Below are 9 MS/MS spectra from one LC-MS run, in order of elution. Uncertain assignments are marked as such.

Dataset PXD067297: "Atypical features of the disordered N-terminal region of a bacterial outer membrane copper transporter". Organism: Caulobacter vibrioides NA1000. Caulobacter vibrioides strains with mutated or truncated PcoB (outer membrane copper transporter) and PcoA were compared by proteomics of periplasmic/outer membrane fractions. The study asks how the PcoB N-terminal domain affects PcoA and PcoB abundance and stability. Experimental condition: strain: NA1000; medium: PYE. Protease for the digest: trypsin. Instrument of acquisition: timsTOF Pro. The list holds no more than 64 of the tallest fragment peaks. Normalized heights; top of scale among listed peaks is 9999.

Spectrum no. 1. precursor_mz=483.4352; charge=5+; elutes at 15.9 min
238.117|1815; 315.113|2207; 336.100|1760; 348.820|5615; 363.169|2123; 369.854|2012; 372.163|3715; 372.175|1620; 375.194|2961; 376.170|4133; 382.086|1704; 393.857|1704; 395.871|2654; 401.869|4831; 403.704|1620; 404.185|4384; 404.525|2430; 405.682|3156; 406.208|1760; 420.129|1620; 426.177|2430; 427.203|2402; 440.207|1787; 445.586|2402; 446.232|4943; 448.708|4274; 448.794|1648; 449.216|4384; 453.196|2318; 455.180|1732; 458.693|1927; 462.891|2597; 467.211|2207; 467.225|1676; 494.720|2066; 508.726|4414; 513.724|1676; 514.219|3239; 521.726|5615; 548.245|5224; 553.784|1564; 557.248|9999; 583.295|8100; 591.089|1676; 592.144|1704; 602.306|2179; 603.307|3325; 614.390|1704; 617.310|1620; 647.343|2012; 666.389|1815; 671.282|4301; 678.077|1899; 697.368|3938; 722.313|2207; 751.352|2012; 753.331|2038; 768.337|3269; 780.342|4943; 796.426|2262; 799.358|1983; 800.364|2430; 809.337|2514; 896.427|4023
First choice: PHAGHHMHHAPPPIPTDHAAER
Confidence in the match: 99%
Chemical formula: C105H153N37O28S; Matched intensity: 37%
Peak identities: y3+ +AER (375.194), y4+ +A (446.232), y5+ +H (583.295), y7+ +TD (799.358), y8+ +P (896.427), y8++ (448.708), y10++ +PI (553.784), y11++ +P (602.306), y11+++ (401.869), b4+ (363.169), b7+ +HHM (768.337), b8++ +H (453.196), b9++ +H (521.726), b10++ +A (557.248), b11+++ +P (404.185), y8-NH3++ (440.207), b10-H2O++ (548.245)

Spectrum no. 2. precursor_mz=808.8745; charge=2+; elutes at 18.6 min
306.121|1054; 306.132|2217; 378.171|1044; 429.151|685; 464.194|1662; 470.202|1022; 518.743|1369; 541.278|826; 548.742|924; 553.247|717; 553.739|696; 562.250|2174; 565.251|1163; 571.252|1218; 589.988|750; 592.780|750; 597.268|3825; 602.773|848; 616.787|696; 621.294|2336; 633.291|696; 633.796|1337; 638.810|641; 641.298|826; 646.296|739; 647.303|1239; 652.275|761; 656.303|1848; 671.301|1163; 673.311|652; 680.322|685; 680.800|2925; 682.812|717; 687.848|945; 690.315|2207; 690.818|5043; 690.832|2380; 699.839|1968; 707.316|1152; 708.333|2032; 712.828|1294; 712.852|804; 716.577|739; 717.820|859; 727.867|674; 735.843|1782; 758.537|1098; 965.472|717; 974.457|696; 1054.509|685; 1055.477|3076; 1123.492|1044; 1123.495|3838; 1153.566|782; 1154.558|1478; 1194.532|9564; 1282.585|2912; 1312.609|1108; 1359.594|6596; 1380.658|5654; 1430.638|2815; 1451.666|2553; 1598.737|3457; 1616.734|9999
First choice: SVAPDTAHSVSTSASAE
Confidence in the match: 50%
Peak identities: y3+ +SAE (306.132), y5+ +SA (464.194), y6+ +T (565.251), y7+ +S (652.275), y14+ (1359.594), y15+ +A (1430.638), b10+ (965.472), b12+ +ST (1153.566), b14++ +SA (656.303), b15++ +S (699.839), y14-H2O++ (671.301), b14-H2O++ (647.303), b15-H2O+ (1380.658), b15-H2O++ (690.818), b16-H2O+ (1451.666), precursor+ (1616.734)

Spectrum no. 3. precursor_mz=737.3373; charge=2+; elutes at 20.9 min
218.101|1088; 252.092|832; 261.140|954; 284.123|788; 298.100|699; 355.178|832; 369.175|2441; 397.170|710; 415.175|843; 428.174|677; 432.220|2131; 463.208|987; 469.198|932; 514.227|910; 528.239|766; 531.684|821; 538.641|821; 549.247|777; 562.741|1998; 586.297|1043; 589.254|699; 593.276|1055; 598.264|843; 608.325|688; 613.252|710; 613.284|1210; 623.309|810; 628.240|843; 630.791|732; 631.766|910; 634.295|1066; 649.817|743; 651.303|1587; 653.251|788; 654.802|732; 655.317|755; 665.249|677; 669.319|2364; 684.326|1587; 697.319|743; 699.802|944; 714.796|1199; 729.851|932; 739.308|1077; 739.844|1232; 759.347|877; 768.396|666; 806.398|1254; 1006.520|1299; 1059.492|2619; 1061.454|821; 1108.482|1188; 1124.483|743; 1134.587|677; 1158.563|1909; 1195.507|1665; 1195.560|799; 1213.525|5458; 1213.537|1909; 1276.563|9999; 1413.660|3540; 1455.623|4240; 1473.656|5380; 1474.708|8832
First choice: EADVDGKPDAGSALE
Confidence in the match: 85%
Chemical formula: C60H96N16O27; Matched intensity: 23%
Peak identities: y2+ +LE (261.140), y8+ (759.347), y11+ +DGK (1059.492), y12+ +V (1158.563), b4+ (415.175), b11++ (528.239), b13+ +SA (1213.537), b3-H2O+ (298.100), b4-H2O+ (397.170), b7-H2O+ (697.319), b12-H2O+ (1124.483), b12-H2O++ (562.741), b13-H2O+ (1195.507), b13-H2O++ (598.264), b14-H2O++ (654.802), precursor+ (1473.656)

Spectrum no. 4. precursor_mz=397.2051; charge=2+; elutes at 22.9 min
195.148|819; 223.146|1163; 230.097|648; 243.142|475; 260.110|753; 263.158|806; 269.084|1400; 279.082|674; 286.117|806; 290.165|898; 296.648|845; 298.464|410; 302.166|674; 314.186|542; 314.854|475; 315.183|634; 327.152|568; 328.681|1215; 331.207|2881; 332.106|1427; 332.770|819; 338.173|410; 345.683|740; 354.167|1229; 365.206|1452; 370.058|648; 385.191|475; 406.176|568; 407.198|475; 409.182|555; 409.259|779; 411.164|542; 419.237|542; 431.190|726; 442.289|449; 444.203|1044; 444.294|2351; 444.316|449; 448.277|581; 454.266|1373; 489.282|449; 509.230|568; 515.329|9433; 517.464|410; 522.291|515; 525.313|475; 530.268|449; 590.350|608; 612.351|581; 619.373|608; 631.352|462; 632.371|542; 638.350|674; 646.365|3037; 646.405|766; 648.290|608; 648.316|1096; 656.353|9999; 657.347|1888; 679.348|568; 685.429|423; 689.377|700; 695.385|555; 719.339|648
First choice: M(+15.99)MALVGR
Confidence in the match: 95%
Chemical formula: C32H60N10O9S2; Matched intensity: 31%
Peak identities: y3+ +VGR (331.207), y4+ +L (444.294), y5+ +A (515.329), y6+ +M (646.365), b2+ +M(+15.99)M (279.082), y3-NH3+ (314.186), b3-H2O+ (332.106), precursor-CH4SO++ (365.206)

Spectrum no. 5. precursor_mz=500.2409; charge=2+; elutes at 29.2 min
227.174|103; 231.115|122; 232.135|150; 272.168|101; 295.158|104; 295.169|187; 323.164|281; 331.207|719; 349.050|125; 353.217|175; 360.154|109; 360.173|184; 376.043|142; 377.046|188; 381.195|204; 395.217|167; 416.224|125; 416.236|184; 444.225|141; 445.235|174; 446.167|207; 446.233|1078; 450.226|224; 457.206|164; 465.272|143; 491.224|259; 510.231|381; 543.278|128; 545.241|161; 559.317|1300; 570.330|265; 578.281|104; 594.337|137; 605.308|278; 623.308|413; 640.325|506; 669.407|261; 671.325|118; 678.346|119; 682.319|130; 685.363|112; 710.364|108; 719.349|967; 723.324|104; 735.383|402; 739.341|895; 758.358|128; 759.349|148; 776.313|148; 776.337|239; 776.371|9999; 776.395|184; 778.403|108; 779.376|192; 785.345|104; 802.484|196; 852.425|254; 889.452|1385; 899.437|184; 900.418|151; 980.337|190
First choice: MVEPPQGLE
Confidence in the match: 90%
Chemical formula: C43H70N10O15S; Matched intensity: 10%
Peak identities: y5+ (543.278), y6+ +P (640.325), b2+ +MV (231.115), b3+ +E (360.154), b4+ +P (457.206), b6+ +PQ (682.319), b7+ +G (739.341), b8+ +L (852.425), y6-NH3+ (623.308)

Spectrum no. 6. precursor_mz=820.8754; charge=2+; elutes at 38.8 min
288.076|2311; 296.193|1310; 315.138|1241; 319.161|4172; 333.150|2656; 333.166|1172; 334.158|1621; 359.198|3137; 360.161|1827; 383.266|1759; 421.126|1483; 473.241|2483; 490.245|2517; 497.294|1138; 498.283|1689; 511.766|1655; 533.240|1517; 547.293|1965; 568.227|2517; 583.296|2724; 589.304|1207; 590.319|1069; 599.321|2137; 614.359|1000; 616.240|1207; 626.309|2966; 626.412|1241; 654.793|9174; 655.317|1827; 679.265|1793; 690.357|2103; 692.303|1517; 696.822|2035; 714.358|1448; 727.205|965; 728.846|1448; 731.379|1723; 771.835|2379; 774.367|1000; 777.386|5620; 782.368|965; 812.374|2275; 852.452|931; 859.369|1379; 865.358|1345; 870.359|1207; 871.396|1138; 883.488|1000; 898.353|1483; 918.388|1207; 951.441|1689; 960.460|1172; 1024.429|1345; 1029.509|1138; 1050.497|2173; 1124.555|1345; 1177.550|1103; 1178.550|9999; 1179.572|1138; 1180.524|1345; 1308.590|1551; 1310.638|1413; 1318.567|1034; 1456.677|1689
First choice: NAFMN(+0.98)GDISTVMSPR
Confidence in the match: 95%
Chemical formula: C68H109N19O24S2; Matched intensity: 26%
Peak identities: y3+ +SPR (359.198), y4+ +M (490.245), y5+ +V (589.304), y6+ +T (690.357), y7+ +S (777.386), y11+ (1177.550), y12+ +M (1308.590), y12++ (654.793), b3+ +NAF (333.150), b3-H2O+ (315.138), precursor-NH3++ (812.374)

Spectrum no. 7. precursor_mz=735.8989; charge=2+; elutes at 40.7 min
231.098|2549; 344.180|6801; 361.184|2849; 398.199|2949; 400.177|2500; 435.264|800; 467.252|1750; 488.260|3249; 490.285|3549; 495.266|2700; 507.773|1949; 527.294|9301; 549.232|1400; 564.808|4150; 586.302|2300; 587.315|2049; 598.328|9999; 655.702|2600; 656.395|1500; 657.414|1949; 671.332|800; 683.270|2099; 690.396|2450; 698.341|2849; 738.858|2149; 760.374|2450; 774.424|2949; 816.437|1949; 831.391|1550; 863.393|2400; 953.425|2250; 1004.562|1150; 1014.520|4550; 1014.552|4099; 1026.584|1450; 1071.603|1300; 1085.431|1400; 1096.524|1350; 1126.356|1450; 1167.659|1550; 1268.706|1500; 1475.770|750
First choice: TEILPTFAAPPASR
Confidence in the match: 90%
Chemical formula: C67H107N17O20; Matched intensity: 29%
Peak identities: y5+ (527.294), y6+ +A (598.328), y8+ +FA (816.437), y10++ +PT (507.773), b2+ +TE (231.098), b3+ +I (344.180)

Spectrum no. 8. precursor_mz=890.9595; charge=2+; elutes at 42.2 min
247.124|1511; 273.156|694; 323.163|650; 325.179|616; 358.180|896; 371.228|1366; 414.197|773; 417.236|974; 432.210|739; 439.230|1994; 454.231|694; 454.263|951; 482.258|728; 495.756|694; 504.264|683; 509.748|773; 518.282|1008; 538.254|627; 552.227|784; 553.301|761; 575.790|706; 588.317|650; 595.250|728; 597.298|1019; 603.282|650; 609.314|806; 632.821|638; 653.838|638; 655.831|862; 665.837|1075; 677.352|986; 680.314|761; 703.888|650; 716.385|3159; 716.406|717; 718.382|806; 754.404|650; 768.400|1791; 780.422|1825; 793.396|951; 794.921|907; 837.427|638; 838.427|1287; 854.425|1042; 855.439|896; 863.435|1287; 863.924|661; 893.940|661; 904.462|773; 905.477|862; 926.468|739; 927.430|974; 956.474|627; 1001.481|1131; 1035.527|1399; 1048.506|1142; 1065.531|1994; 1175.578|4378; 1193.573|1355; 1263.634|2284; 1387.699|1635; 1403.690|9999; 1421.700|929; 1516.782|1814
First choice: EVPGVANLGNNPTTGLVE
Confidence in the match: 90%
Chemical formula: C76H125N21O28; Matched intensity: 47%
Peak identities: y2+ +VE (247.124), y4+ +GL (417.236), y5+ +T (518.282), y7+ +PT (716.385), y10+ +GNN (1001.481), b5+ (482.258), b6+ +A (553.301), b8+ +NL (780.422), b11+ +GNN (1065.531), b13+ +PT (1263.634), b15+ +TG (1421.700), y9-H2O+ (926.468), y9-NH3+ (927.430), b11-NH3+ (1048.506), b15-H2O+ (1403.690), b16-H2O+ (1516.782), a5+ (454.263), internal TGLV (371.228), internal NPTT (414.197), internal PGVAN (439.230)

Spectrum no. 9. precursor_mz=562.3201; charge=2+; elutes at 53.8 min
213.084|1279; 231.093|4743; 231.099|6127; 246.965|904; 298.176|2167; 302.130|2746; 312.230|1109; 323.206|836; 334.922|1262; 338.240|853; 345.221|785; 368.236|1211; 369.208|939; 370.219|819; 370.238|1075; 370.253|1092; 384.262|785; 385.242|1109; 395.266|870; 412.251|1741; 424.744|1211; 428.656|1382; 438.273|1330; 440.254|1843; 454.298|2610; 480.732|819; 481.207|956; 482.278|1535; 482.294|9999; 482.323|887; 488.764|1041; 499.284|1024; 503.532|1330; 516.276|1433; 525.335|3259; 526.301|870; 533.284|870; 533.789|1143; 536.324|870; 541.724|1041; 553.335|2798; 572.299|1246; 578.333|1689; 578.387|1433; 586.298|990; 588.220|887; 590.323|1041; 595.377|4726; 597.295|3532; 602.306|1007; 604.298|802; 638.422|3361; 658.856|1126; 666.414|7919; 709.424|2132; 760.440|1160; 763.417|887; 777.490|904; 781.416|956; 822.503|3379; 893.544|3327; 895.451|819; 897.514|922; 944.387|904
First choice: NIPLSALIAPD
Confidence in the match: 65%
Peak identities: y2+ +PD (231.099), y3+ +A (302.130), b4+ (438.273), b7+ +SAL (709.424), b8+ +I (822.503), b9+ +A (893.544), y2-H2O+ (213.084), b6-H2O+ (578.333)